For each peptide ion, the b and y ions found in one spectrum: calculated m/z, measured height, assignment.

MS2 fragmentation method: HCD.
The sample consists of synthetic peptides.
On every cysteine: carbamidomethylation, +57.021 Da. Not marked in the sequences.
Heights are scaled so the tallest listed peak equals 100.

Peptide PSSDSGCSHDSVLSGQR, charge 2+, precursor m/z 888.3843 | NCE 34
175.119, 28 (y1);
185.092, 16 (b2);
272.124, 7 (b3);
303.178, 5 (y2);
360.199, 26 (y3);
387.151, 43 (b4);
447.231, 65 (y4);
474.183, 9 (b5);
499.754, 8 (y9²⁺);
543.270, 6 (y10²⁺);
560.315, 58 (y5);
623.286, 12 (y11²⁺);
651.796, 11 (y12²⁺);
659.383, 18 (y6);
691.235, 5 (b7);
695.312, 55 (y13²⁺);
746.416, 100 (y7);
752.826, 11 (y14²⁺);
796.342, 51 (y15²⁺);
839.858, 64 (y16²⁺);
861.442, 69 (y8);
915.326, 15 (b9);
998.501, 56 (y9);
1030.353, 27 (b10);
1085.533, 64 (y10);
1117.385, 15 (b11);
1216.453, 13 (b12);
1245.564, 26 (y11);
1302.586, 37 (y12);
1329.538, 16 (b13);
1389.618, 35 (y13);
1416.570, 6 (b14);
1504.645, 11 (y14);
1591.677, 14 (y15);
1601.650, 6 (b16);
1678.708, 12 (y16)

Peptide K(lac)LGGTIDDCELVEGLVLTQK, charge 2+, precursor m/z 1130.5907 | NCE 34
147.113, 17 (y1);
275.171, 34 (y2);
314.207, 89 (b2);
371.229, 61 (b3);
376.219, 100 (y3);
428.250, 15 (b4);
489.303, 99 (y4);
529.298, 30 (b5);
588.372, 58 (y5);
642.382, 9 (b6);
701.456, 17 (y6);
758.477, 80 (y7);
872.436, 16 (b8);
887.520, 93 (y8);
986.588, 48 (y9);
1099.672, 45 (y10);
1228.715, 17 (y11);
1559.726, 12 (b14);
1946.974, 17 (y18)

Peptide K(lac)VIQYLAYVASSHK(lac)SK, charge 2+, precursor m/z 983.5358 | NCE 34
147.113, 7 (y1);
234.145, 5 (y2);
300.192, 100 (b2);
413.276, 39 (b3);
434.261, 21 (y3);
541.334, 19 (b4);
571.320, 33 (y4);
658.352, 23 (y5);
704.398, 19 (b5);
745.384, 35 (y6);
816.421, 75 (y7);
817.482, 3 (b6);
833.944, 5 (y14²⁺);
915.489, 40 (y8);
1078.553, 64 (y9);
1149.590, 82 (y10);
1262.674, 64 (y11);
1425.737, 57 (y12);
1553.796, 23 (y13);
1666.880, 31 (y14)

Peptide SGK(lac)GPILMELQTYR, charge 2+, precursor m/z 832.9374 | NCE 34
145.061, 3 (b2);
175.119, 15 (y1);
338.182, 6 (y2);
345.177, 49 (b3);
402.198, 11 (b4);
439.230, 10 (y3);
499.251, 2 (b5);
567.289, 11 (y4);
612.335, 4 (b6);
632.342, 5 (y10²⁺);
680.373, 23 (y5);
725.419, 1 (b7);
809.415, 30 (y6);
940.456, 65 (y7);
1053.540, 72 (y8);
1166.624, 12 (y9);
1263.677, 64 (y10);
1320.698, 100 (y11)

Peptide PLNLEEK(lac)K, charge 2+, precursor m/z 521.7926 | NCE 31
147.113, 28 (y1);
211.144, 55 (b2);
325.187, 38 (b3);
347.229, 46 (y2);
359.703, 1 (y5²⁺);
416.724, 1 (y6²⁺);
438.271, 6 (b4);
448.740, 1 (b7²⁺);
473.266, 4 (y7²⁺);
476.271, 20 (y3);
567.314, 4 (b5);
605.314, 25 (y4);
696.356, 5 (b6);
718.398, 26 (y5);
832.441, 100 (y6);
896.472, 3 (b7);
945.525, 43 (y7)

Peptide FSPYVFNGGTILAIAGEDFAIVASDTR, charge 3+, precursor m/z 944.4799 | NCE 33
175.119, 25 (y1);
235.108, 12 (b2);
276.167, 100 (y2);
332.160, 3 (b3);
391.194, 11 (y3);
478.226, 29 (y4);
495.224, 8 (b4);
549.263, 46 (y5);
594.292, 16 (b5);
648.331, 59 (y6);
676.328, 3 (y13²⁺);
741.361, 6 (b6);
761.415, 39 (y7);
832.452, 36 (y8);
855.404, 5 (b7);
979.521, 41 (y9);
1070.494, 11 (b10);
1094.548, 29 (y10);
1183.578, 9 (b11);
1223.590, 16 (y11);
1280.612, 79 (y12);
1296.662, 7 (b12);
1351.649, 43 (y13);
1367.699, 12 (b13);
1464.733, 11 (y14);
1480.783, 6 (b14);
1535.770, 9 (y15)

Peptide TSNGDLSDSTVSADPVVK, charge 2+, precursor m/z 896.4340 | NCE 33
147.113, 18 (y1);
189.087, 10 (b2);
246.181, 28 (y2);
442.302, 100 (y4);
557.329, 18 (y5);
628.366, 11 (y6);
715.398, 39 (y7);
814.467, 16 (y8);
915.515, 14 (y9);
1002.547, 24 (y10);
1117.573, 29 (y11);
1204.606, 67 (y12);
1317.690, 15 (y13)

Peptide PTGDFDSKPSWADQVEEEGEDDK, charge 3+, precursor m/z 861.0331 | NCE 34
147.113, 32 (y1);
199.108, 57 (b2);
256.129, 11 (b3);
262.140, 53 (y2);
371.156, 59 (b4);
377.167, 39 (y3);
506.209, 10 (y4);
518.225, 15 (b5);
563.231, 77 (y5);
609.775, 5 (b11²⁺);
633.251, 34 (b6);
645.293, 6 (b12²⁺);
692.273, 40 (y6);
702.807, 16 (b13²⁺);
720.284, 9 (b7);
766.836, 13 (b14²⁺);
816.370, 6 (b15²⁺);
821.316, 50 (y7);
848.378, 32 (b8);
867.360, 18 (y15²⁺);
931.408, 6 (y16²⁺);
950.359, 100 (y8);
974.924, 14 (y17²⁺);
1032.438, 9 (y18²⁺);
1049.427, 57 (y9);
1105.972, 5 (y19²⁺);
1160.480, 40 (b21²⁺);
1163.485, 5 (y20²⁺);
1177.485, 28 (y10);
1191.996, 8 (y21²⁺);
1242.520, 18 (y22²⁺);
1289.580, 6 (b12);
1292.512, 52 (y11);
1363.550, 38 (y12);
1404.607, 7 (b13);
1549.629, 8 (y13);
1636.661, 11 (y14);
1733.714, 56 (y15)

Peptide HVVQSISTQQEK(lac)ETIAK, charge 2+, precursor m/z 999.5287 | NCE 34
147.113, 12 (y1);
218.150, 21 (y2);
237.135, 100 (b2);
331.234, 9 (y3);
336.203, 43 (b3);
432.282, 18 (y4);
464.262, 19 (b4);
551.294, 18 (b5);
561.324, 15 (y5);
664.378, 15 (b6);
761.440, 11 (y6);
980.516, 11 (b9);
1018.542, 9 (y8);
1108.575, 8 (b10);
1146.600, 8 (y9);
1237.617, 29 (b11);
1247.648, 9 (y10);
1334.680, 29 (y11);
1447.764, 10 (y12);
1534.796, 17 (y13);
1662.854, 8 (y14);
1761.923, 25 (y15)

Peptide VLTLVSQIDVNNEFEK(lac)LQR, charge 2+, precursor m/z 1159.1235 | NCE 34
175.119, 45 (y1);
213.160, 41 (b2);
303.178, 16 (y2);
314.207, 86 (b3);
416.262, 28 (y3);
427.292, 28 (b4);
526.360, 12 (b5);
616.378, 34 (y4);
745.420, 13 (y5);
892.489, 24 (y6);
1021.531, 9 (y7);
1135.574, 24 (y8);
1249.617, 61 (y9);
1348.686, 50 (y10);
1463.713, 100 (y11);
1576.797, 56 (y12);
1704.855, 21 (y13);
1791.887, 68 (y14);
1890.956, 12 (y15)